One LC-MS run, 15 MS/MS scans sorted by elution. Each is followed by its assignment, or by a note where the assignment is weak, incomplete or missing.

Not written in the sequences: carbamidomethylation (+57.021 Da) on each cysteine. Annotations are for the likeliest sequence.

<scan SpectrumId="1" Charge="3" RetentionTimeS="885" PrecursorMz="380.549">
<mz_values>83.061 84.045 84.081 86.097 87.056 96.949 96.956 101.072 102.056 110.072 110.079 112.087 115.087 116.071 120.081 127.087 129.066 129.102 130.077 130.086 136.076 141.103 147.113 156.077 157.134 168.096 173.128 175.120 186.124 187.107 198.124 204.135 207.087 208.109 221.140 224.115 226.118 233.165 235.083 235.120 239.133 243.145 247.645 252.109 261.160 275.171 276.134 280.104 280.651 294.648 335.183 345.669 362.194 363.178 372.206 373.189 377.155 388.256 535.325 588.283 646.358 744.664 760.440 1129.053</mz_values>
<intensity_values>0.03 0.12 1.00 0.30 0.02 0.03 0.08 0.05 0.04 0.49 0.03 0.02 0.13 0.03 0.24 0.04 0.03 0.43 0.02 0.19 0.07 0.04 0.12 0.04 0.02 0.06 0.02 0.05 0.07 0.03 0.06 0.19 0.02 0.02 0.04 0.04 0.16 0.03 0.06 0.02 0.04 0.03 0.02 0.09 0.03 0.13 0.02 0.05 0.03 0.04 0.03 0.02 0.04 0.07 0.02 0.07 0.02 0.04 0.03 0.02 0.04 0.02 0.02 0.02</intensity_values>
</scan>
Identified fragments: y1 (147.113) | y2 (204.135) | y3 (275.171) | y4 (388.256) | y5 (535.325) | y7 (760.440) | b2 (243.145) | b4(2+) (239.133) | y1-H2O (129.102) | y1-NH3 (130.086) | y2-H2O (186.124) | y2-NH3 (187.107) | y6-NH3 (646.358) | y7-NH3(2+) (372.206) | b2-NH3 (226.118) | b3-H2O (362.194) | b3-NH3 (363.178) | b5-NH3(2+) (294.648) | internal AG (129.066) | internal NH-CO (224.115) | internal FL-CO (233.165) | internal HP (235.120) | internal NH (252.109) | internal FL (261.160) | internal QF (276.134) | internal PQF (373.189) | immonium Q-NH3 (84.045) | immonium K-NH3 (84.081) | immonium L/I (86.097) | immonium N (87.056) | immonium Q (101.072) | immonium H (110.072) | immonium F (120.081)
Possible peptides:
1) KNHPQFLAGK (prob. 0.99)

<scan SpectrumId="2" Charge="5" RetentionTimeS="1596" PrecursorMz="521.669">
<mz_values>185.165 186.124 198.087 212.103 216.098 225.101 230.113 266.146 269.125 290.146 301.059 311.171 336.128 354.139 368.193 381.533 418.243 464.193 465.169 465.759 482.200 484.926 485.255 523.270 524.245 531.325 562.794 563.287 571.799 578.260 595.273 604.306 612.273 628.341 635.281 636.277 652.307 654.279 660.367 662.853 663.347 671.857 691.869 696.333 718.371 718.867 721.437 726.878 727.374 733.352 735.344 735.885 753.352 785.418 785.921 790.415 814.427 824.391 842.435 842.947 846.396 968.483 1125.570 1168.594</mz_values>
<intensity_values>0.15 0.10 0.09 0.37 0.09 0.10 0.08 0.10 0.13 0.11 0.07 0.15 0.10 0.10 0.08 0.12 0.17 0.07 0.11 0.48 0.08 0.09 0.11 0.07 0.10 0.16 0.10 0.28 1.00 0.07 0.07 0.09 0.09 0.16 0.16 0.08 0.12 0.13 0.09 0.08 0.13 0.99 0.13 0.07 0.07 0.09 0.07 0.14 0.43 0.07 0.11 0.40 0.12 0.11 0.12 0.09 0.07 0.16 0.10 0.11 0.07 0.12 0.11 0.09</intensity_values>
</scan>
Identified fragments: y2 (290.146) | y3 (418.243) | y4 (531.325) | y5 (660.367) | y7(2+) (465.759) | y8(2+) (523.270) | y9(2+) (571.799) | y9(3+) (381.533) | y10(2+) (628.341) | y11(2+) (671.857) | y12(2+) (735.885) | y13(2+) (785.418) | y14(2+) (842.435) | b6 (654.279) | b8 (824.391) | y9-NH3 (1125.570) | y9-H2O(2+) (562.794) | y9-NH3(2+) (563.287) | y11-H2O(2+) (662.853) | y11-NH3(2+) (663.347) | y12-H2O(2+) (726.878) | y12-NH3(2+) (727.374) | b6-H2O (636.277) | internal QS-H2O (198.087) | internal PN (212.103) | internal QS (216.098) | internal TQ (230.113) | internal GPN (269.125) | internal PNV (311.171) | internal SHE-H2O (336.128) | internal SHE (354.139) | internal GPNV (368.193) | internal QSHE (482.200) | internal PDRNE (612.273) | y13(2+) iso1 (785.921)
Possible peptides:
1) ATQSHELGPNVQSLPDRNEIKDR (prob. 0.99)

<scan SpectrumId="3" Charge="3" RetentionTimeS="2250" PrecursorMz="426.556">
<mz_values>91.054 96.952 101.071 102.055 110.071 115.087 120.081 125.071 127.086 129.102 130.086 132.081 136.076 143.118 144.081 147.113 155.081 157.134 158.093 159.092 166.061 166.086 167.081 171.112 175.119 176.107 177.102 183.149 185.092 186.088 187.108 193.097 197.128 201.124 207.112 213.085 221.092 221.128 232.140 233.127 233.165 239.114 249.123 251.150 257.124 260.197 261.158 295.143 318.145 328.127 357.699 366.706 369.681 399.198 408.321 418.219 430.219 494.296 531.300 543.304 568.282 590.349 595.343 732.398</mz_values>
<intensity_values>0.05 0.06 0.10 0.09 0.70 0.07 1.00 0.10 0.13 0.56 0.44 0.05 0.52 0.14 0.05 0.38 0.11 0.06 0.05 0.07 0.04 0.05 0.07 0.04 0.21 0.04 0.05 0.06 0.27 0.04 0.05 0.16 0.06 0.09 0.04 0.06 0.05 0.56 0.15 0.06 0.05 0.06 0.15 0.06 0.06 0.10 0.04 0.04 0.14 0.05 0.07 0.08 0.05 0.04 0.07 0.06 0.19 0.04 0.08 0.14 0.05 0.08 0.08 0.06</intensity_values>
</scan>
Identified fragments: y1 (147.113) | y2 (260.197) | y4 (494.296) | y5 (595.343) | y6 (732.398) | y6(2+) (366.706) | b2 (213.085) | y1-H2O (129.102) | y1-NH3 (130.086) | y6-H2O(2+) (357.699) | a2 (185.092) | internal PG-CO (127.086) | internal PG (155.081) | internal GY-CO (193.097) | internal GY (221.092) | internal FL-CO (233.165) | internal HT (239.114) | internal IH (251.150) | internal FL (261.158) | internal PGY (318.145) | internal PGYIH (568.282) | immonium H (110.071) | immonium F (120.081) | immonium Y (136.076)
Possible peptides:
1) DPGYIHTSFLK (prob. 0.99)

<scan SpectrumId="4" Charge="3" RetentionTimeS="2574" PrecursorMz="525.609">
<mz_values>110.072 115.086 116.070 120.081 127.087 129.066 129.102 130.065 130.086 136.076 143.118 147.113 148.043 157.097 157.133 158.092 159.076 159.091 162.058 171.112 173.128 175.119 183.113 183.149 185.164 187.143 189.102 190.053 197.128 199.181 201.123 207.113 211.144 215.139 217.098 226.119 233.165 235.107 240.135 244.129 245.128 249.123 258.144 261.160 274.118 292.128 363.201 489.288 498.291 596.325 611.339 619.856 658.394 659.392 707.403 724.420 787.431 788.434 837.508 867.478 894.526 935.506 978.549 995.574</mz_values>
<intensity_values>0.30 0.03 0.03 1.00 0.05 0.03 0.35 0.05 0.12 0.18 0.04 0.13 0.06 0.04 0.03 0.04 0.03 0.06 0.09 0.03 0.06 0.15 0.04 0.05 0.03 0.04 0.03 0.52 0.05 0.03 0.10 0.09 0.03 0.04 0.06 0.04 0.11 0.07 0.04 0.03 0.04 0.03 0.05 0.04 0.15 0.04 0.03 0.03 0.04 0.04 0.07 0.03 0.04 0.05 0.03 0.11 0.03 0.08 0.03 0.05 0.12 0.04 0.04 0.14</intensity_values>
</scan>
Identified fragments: y1 (147.113) | y5 (611.339) | y6 (724.420) | y7 (837.508) | y8 (894.526) | y9 (995.574) | y9(2+) (498.291) | y12(2+) (619.856) | b1 (190.053) | y1-H2O (129.102) | y1-NH3 (130.086) | y9-NH3 (978.549) | y9-H2O(2+) (489.288) | a1 (162.058) | internal GI-CO (143.118) | internal GV (157.097) | internal TG (159.076) | internal GI (171.112) | internal VT-CO (173.128) | internal VT-H2O (183.113) | internal VT (201.123) | internal FS-CO (207.113) | internal FS-H2O (217.098) | internal SGV-H2O (226.119) | internal FS (235.107) | internal GVT-H2O (240.135) | internal SGV (244.129) | internal GVT (258.144) | internal FSG-H2O (274.118) | internal FSG (292.128) | immonium H (110.072) | immonium F (120.081)
Possible peptides:
1) [Acetyl]-M[Oxidation]FSGVTGILNRGHK (prob. 0.90)
2) [Acetyl]-M[Oxidation]FSGVTGLINRGHK (prob. 0.05)

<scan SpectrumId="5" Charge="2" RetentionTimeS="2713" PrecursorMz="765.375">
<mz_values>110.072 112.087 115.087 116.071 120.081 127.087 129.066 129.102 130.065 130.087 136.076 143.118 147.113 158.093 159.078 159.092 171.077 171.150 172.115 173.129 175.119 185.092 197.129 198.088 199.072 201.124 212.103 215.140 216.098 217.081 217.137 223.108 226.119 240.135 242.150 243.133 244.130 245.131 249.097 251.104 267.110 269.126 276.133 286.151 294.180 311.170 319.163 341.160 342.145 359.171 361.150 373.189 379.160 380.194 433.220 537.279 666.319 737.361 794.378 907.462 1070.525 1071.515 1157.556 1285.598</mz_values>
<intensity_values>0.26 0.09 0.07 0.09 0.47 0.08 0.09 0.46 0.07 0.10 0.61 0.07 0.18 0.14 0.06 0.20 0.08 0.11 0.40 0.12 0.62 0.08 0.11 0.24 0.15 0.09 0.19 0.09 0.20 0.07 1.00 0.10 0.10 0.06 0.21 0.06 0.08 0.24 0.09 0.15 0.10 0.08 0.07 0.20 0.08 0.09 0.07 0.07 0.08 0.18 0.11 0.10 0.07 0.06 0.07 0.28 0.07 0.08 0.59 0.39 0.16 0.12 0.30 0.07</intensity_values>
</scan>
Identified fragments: y1 (175.119) | y4 (537.279) | y5 (666.319) | y6 (737.361) | y7 (794.378) | y8 (907.462) | y9 (1070.525) | y10 (1157.556) | b2 (245.131) | b3 (373.189) | y1-NH3 (158.093) | y2-NH3 (286.151) | y3-NH3 (433.220) | a2 (217.137) | internal GA (129.066) | internal QS-H2O (198.088) | internal ES-H2O (199.072) | internal QS (216.098) | internal ES (217.081) | internal SY-CO (223.108) | internal LQ (242.150) | internal SY (251.104) | internal FQ (276.133) | internal QSY-H2O (361.150) | internal QSY (379.160) | immonium R-NH3 (112.087) | immonium F (120.081) | immonium Y (136.076)
Possible peptides:
1) MLQSYLGAESFQR (prob. 0.99)

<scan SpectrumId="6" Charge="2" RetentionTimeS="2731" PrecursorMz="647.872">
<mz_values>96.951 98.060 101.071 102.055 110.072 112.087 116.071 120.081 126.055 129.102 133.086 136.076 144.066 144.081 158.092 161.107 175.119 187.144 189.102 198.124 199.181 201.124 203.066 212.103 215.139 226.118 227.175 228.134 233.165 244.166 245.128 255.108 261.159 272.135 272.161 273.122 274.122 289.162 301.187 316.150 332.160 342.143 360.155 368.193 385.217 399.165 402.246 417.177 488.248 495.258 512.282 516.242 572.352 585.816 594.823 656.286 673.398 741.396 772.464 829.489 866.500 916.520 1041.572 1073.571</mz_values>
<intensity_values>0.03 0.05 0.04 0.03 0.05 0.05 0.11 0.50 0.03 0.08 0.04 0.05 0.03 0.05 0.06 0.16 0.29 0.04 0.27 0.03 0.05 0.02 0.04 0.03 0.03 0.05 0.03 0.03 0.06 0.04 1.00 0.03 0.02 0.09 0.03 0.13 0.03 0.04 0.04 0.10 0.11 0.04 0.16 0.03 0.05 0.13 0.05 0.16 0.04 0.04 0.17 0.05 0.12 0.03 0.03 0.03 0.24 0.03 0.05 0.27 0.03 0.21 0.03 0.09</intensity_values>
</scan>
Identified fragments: y2 (244.166) | y3 (301.187) | y5 (512.282) | b2 (203.066) | b3 (316.150) | y1-H2O (129.102) | y5-NH3 (495.258) | immonium Q (101.071)
Possible peptides:
1) SDILIQIPNGPK (prob. 0.90)

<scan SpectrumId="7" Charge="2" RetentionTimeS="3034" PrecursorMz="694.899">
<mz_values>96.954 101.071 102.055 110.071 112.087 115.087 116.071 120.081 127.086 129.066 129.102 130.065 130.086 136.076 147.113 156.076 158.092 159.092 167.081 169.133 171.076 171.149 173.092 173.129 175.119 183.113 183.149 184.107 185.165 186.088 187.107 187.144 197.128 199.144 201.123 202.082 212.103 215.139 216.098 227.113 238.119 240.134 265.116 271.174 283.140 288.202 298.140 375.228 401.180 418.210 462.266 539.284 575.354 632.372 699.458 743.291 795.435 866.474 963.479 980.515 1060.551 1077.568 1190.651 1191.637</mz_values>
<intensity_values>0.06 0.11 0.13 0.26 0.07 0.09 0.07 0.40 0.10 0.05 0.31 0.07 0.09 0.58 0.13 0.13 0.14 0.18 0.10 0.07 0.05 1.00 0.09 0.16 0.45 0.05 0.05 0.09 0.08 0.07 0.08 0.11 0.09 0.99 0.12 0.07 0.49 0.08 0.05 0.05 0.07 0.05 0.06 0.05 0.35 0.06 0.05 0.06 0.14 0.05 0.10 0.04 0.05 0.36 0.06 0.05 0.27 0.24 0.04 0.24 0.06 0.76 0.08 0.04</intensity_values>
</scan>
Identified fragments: y1 (175.119) | y2 (288.202) | y4 (462.266) | y5 (575.354) | y6 (632.372) | y7 (795.435) | y8 (866.474) | y9 (980.515) | y10 (1077.568) | y10(2+) (539.284) | y11 (1190.651) | b2 (199.144) | y1-NH3 (158.092) | y2-NH3 (271.174) | y10-NH3 (1060.551) | a2 (171.149) | internal LS-CO (173.129) | internal LS-H2O (183.113) | internal PN-CO (184.107) | internal NA (186.088) | internal LS (201.123) | internal PN (212.103) | internal PNA (283.140) | immonium R-NH3 (112.087) | immonium Y (136.076)
Possible peptides:
1) VVIPNAYGLSSLR (prob. 0.99)

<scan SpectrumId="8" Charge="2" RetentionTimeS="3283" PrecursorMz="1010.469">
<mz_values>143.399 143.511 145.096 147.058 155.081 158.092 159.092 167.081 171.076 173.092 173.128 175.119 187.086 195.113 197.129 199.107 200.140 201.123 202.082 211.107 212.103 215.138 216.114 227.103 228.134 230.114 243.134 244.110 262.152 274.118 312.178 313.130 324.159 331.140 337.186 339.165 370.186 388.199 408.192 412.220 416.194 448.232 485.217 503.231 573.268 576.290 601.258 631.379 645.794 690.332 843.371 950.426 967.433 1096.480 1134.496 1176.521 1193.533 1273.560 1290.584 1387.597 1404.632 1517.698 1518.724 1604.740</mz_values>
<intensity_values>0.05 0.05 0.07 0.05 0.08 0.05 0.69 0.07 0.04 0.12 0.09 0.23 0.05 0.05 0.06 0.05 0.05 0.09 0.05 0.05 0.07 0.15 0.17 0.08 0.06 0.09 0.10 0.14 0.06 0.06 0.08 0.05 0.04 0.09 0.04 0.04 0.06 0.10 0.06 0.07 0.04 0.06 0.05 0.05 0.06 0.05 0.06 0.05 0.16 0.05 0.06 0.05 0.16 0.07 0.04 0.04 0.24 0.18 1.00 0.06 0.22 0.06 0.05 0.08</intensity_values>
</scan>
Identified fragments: y1 (175.119) | y2 (262.152) | y3 (448.232) | y4 (576.290) | y5 (690.332) | y7 (967.433) | y8 (1096.480) | y9 (1193.533) | y10 (1290.584) | y10(2+) (645.794) | y11 (1404.632) | y12 (1517.698) | y13 (1604.740) | b2 (173.092) | b3 (230.114) | b4 (416.194) | b5 (503.231) | y1-NH3 (158.092) | y9-NH3 (1176.521) | y10-NH3 (1273.560) | y11-NH3 (1387.597) | b2-H2O (155.081) | b3-H2O (212.103) | b5-H2O (485.217) | a2 (145.096) | a4 (388.199) | internal SL-CO (173.128) | internal PP (195.113) | internal PE-CO (199.107) | internal LN-CO (200.140) | internal SL (201.123) | internal GW-CO (216.114) | internal PE (227.103) | internal LN (228.134) | internal GW (244.110) | internal WS (274.118) | internal GWS-H2O (313.130) | internal GWS (331.140) | internal SLNP (412.220) | internal PPENY (601.258) | immonium W (159.092)
Possible peptides:
1) TAGWSLNPPENYNQWSR (prob. 0.99)

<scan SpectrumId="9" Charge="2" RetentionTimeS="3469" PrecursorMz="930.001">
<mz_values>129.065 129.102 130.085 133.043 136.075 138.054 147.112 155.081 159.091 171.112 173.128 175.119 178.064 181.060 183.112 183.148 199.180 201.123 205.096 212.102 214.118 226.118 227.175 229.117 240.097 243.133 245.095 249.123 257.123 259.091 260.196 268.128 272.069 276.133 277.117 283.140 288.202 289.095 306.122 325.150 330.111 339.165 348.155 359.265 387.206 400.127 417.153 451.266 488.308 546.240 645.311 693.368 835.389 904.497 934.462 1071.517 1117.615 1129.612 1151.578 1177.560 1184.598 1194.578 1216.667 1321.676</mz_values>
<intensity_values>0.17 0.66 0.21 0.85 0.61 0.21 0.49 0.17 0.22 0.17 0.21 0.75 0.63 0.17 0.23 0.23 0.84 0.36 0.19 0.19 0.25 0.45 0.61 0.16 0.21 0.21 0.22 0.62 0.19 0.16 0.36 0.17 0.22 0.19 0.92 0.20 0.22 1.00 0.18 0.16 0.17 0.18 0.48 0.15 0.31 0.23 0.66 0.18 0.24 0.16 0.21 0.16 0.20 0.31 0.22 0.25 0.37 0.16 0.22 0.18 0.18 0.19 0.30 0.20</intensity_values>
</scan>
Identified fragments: y1 (147.112) | y2 (260.196) | y3 (359.265) | y4 (488.308) | y8 (904.497) | y10 (1117.615) | y11 (1216.667) | b2 (227.175) | b3 (387.206) | y1-H2O (129.102) | y1-NH3 (130.085) | a2 (199.180) | internal CQQ (417.153) | immonium C(cam) (133.043)
Possible peptides:
1) IICQQVNVSSLEEVIK (prob. 0.99)

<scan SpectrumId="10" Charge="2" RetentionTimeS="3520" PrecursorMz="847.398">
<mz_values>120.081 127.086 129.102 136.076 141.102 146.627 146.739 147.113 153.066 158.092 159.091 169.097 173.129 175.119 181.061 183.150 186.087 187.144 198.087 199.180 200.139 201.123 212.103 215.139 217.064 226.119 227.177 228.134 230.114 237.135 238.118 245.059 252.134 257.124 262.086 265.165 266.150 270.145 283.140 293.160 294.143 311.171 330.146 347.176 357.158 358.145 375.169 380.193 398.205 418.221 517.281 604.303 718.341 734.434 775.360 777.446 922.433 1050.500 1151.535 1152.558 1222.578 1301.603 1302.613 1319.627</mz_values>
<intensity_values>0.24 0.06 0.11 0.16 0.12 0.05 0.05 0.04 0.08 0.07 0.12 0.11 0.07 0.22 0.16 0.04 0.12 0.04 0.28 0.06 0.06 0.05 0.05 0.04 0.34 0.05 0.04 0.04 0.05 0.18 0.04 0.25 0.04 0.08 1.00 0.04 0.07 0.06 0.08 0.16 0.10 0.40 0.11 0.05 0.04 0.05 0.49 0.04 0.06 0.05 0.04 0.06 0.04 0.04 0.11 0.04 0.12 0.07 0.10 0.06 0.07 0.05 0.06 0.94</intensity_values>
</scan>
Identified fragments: y1 (175.119) | y3 (418.221) | y4 (604.303) | y5 (718.341) | y6 (775.360) | y7 (922.433) | y8 (1050.500) | y9 (1151.535) | y10 (1222.578) | y11 (1319.627) | b2 (262.086) | b3 (375.169) | y1-NH3 (158.092) | y11-H2O (1301.603) | y11-NH3 (1302.613) | b2-CH4SO (198.087) | b2-NH3 (245.059) | b3-CH4SO (311.171) | b3-H2O (357.158) | b3-NH3 (358.145) | a3 (347.176) | internal PA-CO (141.102) | internal PA (169.097) | internal NI-CO (200.139) | internal TQ-H2O (212.103) | internal NI (228.134) | internal TQ (230.114) | internal PAT-H2O (252.134) | internal PAT (270.145) | internal PATQ (398.205) | immonium F (120.081) | immonium W (159.091)
Possible peptides:
1) M[Oxidation]NIPATQFGNWGWR (prob. 0.99)

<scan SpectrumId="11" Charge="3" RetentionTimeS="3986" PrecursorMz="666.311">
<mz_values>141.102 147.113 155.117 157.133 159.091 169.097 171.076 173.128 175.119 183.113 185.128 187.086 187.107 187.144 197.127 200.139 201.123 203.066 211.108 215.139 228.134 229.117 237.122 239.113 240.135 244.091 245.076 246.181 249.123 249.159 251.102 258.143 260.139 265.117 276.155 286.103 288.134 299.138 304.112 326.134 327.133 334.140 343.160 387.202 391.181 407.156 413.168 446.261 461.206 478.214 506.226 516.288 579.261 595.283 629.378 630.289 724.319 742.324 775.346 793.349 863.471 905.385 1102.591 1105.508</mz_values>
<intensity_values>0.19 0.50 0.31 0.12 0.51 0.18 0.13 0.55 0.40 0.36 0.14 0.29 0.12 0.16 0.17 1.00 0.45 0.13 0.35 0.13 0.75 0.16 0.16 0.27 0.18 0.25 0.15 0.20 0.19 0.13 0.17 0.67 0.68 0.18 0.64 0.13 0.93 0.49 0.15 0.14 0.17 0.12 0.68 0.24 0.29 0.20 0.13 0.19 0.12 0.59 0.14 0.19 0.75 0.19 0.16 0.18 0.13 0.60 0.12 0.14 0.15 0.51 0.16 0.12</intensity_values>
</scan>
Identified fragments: y1 (147.113) | y2 (276.155) | y3 (391.181) | y4 (478.214) | y5 (579.261) | y6 (742.324) | y7 (905.385) | y9 (1105.508) | b2 (288.134) | b3 (387.202) | b5 (630.289) | b6 (793.349) | y2-H2O (258.143) | y3-H2O(2+) (187.086) | y6-H2O (724.319) | b6-H2O (775.346) | a2 (260.139) | internal VS-H2O (169.097) | internal SL-CO (173.128) | internal SL-H2O (183.113) | internal VS (187.107) | internal VQ-CO (200.139) | internal SL (201.123) | internal SD (203.066) | internal VQ (228.134) | internal YT-CO (237.122) | internal QD (244.091) | internal DE (245.076) | internal YT (265.117) | internal TSD-H2O (286.103) | internal YY-CO (299.138) | internal TSD (304.112) | internal YY (327.133) | internal VQD (343.160) | internal QDY (407.156) | internal VQDY (506.226) | immonium W (159.091)
Possible peptides:
1) TWVQDYVSLYYTSDEK (prob. 0.99)

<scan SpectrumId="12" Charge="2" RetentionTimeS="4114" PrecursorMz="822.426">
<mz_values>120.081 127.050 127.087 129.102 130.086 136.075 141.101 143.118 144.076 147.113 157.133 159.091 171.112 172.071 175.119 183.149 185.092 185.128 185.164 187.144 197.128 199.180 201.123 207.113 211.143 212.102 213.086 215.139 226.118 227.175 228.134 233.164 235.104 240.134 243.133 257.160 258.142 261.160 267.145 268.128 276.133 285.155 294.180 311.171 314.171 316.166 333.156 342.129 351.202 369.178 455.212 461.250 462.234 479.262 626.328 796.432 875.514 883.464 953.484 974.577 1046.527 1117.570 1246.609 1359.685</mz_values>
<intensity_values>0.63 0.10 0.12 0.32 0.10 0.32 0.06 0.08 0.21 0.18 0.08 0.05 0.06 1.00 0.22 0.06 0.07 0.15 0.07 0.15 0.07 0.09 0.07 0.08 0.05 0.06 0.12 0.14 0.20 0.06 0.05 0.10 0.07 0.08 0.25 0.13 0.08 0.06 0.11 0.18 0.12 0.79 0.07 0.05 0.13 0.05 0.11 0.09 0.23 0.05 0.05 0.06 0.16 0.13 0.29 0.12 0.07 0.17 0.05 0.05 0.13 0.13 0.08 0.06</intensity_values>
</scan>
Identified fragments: y1 (147.113) | y2 (294.180) | y3 (351.202) | y4 (479.262) | y5 (626.328) | y7 (796.432) | y8 (883.464) | y9 (1046.527) | y10 (1117.570) | y11 (1246.609) | y12 (1359.685) | b2 (172.071) | b3 (285.155) | y1-H2O (129.102) | y1-NH3 (130.086) | y4-H2O (461.250) | y4-NH3 (462.234) | b3-H2O (267.145) | b3-NH3 (268.128) | a2 (144.076) | a3 (257.160) | internal GI-CO (143.118) | internal GI (171.112) | internal IL-CO (199.180) | internal LE-CO (215.139) | internal IL (227.175) | internal IF-CO (233.164) | internal SGI-H2O (240.134) | internal LE (243.133) | internal SGI (258.142) | internal IF (261.160) | internal FQ (276.133) | internal LEA (314.171) | internal FQG (333.156) | immonium F (120.081) | immonium Y (136.075)
Possible peptides:
1) NGILEAYSGIFQGFK (prob. 0.99)

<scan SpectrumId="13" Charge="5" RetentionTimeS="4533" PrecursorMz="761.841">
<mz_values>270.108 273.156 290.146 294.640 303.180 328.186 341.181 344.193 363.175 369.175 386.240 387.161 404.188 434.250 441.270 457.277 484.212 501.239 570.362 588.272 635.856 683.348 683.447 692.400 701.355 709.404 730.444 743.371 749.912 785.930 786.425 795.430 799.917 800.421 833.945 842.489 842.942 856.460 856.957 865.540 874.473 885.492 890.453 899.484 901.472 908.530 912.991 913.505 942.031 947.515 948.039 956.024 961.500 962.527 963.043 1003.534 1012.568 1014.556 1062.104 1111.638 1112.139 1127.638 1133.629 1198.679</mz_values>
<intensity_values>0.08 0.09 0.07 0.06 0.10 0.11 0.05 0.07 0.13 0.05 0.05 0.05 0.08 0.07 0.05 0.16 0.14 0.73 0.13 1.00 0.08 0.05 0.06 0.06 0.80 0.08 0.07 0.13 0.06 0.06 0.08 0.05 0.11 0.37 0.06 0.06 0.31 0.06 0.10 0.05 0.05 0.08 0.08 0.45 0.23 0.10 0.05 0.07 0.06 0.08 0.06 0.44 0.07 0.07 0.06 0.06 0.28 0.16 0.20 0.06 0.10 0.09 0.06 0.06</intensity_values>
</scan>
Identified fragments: y2 (290.146) | y3 (404.188) | y4 (501.239) | y5 (588.272) | y5(2+) (294.640) | y6 (701.355) | y7 (800.421) | y8 (901.472) | y9 (1014.556) | y10 (1127.638) | y11 (1198.679) | b4 (434.250) | b8 (908.530) | b11(2+) (635.856) | b12(2+) (692.400) | b13(2+) (749.912) | b15(2+) (842.942) | b16(2+) (899.484) | b17(2+) (956.024) | b18(2+) (1012.568) | b19(2+) (1062.104) | b20(2+) (1111.638) | y3-NH3 (387.161) | y4-NH3 (484.212) | y6-H2O (683.348) | b15-H2O(2+) (833.945) | b17-NH3(2+) (947.515) | internal SGK (273.156) | internal SGKA (344.193) | internal PQH (363.175) | internal LSGK (386.240) | internal PHTIFL (709.404) | b20(2+) iso1 (1112.139)
Possible peptides:
1) AKPHTIFLPQHIDADLILVVLSGKAILTVLSPNDR (prob. 0.99)

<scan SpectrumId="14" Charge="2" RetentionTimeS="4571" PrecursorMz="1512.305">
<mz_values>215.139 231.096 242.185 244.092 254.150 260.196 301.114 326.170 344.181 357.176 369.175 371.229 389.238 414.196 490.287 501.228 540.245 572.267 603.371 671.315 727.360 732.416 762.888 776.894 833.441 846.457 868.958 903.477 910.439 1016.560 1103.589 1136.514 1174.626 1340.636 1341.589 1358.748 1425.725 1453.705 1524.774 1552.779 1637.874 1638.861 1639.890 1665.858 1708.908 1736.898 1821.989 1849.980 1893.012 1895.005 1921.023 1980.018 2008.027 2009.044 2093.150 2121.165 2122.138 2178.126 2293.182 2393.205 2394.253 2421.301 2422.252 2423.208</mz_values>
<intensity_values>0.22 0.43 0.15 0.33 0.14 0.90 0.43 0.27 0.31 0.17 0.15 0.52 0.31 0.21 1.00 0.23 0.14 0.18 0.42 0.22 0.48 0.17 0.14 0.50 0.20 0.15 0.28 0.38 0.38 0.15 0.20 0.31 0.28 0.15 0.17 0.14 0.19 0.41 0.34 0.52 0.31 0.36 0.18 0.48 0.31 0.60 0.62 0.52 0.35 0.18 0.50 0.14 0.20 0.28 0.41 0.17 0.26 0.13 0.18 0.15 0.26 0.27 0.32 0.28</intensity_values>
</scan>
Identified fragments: y2 (260.196) | y3 (389.238) | y4 (490.287) | y5 (603.371) | y6 (732.416) | y7 (846.457) | y8 (903.477) | y9 (1016.560) | y10 (1103.589) | y11 (1174.626) | y13 (1358.748) | b5 (540.245) | b8 (910.439) | b12 (1340.636) | b13 (1453.705) | b14 (1552.779) | b14(2+) (776.894) | b15 (1665.858) | b15(2+) (833.441) | b16 (1736.898) | b16(2+) (868.958) | b17 (1849.980) | b18 (1921.023) | b19 (2008.027) | y2-H2O (242.185) | y3-H2O (371.229) | a14 (1524.774) | a15 (1637.874) | a16 (1708.908) | a17 (1821.989) | a18 (1893.012) | internal IT (215.139) | internal TE (231.096) | internal NE (244.092) | internal GNE (301.114) | internal EIT-H2O (326.170) | internal EIT (344.181) | internal NEI (357.176) | internal LGNE (414.196) | b19 iso1 (2009.044)
Possible peptides:
1) YGFTAVDRPEGFLVLAIASLGNEITELK (prob. 0.99)

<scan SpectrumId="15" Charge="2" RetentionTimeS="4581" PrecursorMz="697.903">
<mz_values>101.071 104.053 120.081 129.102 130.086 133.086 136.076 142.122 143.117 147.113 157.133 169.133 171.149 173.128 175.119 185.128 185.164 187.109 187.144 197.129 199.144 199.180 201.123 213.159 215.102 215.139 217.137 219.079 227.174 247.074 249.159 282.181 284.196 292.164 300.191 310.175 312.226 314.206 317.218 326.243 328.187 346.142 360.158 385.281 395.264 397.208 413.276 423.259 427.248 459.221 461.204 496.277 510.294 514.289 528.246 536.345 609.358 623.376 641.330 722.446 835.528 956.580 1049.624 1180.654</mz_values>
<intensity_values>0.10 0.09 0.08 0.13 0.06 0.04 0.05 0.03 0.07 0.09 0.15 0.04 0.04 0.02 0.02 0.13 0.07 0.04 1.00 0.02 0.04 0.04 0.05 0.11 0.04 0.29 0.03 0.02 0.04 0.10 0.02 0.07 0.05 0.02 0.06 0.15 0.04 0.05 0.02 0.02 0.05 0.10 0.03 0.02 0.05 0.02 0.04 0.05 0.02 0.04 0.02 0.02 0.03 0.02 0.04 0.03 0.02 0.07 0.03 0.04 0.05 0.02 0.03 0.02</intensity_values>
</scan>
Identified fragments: y1 (147.113) | y2 (310.175) | y3 (423.259) | y4 (536.345) | y5 (623.376) | y6 (722.446) | y7 (835.528) | y9 (1049.624) | y10 (1180.654) | b2 (215.139) | b4 (461.204) | y1-H2O (129.102) | y1-NH3 (130.086) | y2-H2O (292.164) | b2-H2O (197.129) | a2 (187.144) | internal SL-CO (173.128) | internal VL-CO (185.164) | internal VS (187.109) | internal LI-CO (199.180) | internal SL (201.123) | internal VL (213.159) | internal DV (215.102) | internal MD-CO (219.079) | internal LI (227.174) | internal MD (247.074) | internal LVS-H2O (282.181) | internal LVS (300.191) | internal VLV (312.226) | internal SLI (314.206) | internal DVL (328.187) | internal MDV (346.142) | internal LMD (360.158) | internal LVSL (413.276) | immonium M (104.053) | immonium Y (136.076)
Possible peptides:
1) TLMDVLVSLIYK (prob. 0.50)
2) TIMDVLVSLIYK (prob. 0.50)

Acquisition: Enzyme used for proteolysis: trypsin. The technique used to fragment the peptides was HCD.